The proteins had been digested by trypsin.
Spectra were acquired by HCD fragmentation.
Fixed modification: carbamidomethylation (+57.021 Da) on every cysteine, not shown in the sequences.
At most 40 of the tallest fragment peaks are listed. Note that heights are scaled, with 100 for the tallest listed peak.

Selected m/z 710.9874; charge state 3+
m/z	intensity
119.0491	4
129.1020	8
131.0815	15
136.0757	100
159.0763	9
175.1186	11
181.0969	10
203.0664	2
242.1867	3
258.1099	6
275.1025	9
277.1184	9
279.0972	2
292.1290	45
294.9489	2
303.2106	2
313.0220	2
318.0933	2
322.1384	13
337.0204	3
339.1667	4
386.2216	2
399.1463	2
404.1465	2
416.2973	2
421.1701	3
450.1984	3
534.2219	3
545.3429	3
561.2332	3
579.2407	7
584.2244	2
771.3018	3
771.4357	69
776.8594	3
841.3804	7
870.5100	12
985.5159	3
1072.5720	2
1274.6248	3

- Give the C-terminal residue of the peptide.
  That is arginine (R).

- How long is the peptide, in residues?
  The peptide is 18 residues long.

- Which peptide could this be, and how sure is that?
  - SAYQEYDSDSDVPEELKR | confident

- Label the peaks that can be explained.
  131.0815 a(2) | 136.0757 imm. Y | 159.0763 b(2) | 175.1186 y(1) | 203.0664 int DS | 242.1867 int LK | 258.1099 int QE | 279.0972 int YD | 292.1290 int YQ | 303.2106 y(2) | 318.0933 int DSD | 322.1384 b(3) | 386.2216 y(6) 2+ | 416.2973 y(3) | 421.1701 int YQE | 450.1984 b(4) | 545.3429 y(4) | 561.2332 b(5)-H2O | 579.2407 b(5) | 771.4357 y(6) | 776.8594 y(13) 2+ | 841.3804 y(14) 2+ | 870.5100 y(7) | 1072.5720 y(9) | 1274.6248 y(11)